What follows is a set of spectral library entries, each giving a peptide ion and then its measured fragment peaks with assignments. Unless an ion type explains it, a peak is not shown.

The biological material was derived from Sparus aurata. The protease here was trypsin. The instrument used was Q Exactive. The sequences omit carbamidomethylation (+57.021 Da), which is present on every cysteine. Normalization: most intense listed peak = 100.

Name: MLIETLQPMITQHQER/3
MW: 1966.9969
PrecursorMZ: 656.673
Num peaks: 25
175.12 12 y1
187.14 12 internal TL-CO
213.09 8 internal ET-H2O
215.14 17 internal TL
217.14 86 a2
229.10 8 internal PM
231.10 5 internal ET
242.15 9 internal LQ
243.13 13 internal IE
245.13 43 b2
326.17 16 internal IET-H2O
343.20 8 internal TLQ
344.18 14 internal IET
358.21 5 b3
432.22 5 y3
569.28 11 y4
570.28 40 y9++
625.30 15 y10-H2O++
625.80 24 y10-NH3++
697.33 8 y5
798.38 27 y6
911.46 14 y7
1042.50 8 y8
1139.56 100 y9
1267.61 9 y10
Reliability: 99%